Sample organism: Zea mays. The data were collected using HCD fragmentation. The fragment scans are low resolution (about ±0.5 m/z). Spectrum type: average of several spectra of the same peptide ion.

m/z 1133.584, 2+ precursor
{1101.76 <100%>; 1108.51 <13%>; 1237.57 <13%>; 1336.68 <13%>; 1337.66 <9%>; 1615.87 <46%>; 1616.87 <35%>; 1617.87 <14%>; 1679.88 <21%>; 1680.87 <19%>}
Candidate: M[+15.9949]IPTKPM[+15.9949]VVETFSAYPPLGR
Probability: 0.60
Fragment matches: y10 = 1108.51, y11 = 1237.57, y12 = 1336.68, y15 = 1679.88, y12+i = 1337.66, y15+i = 1680.87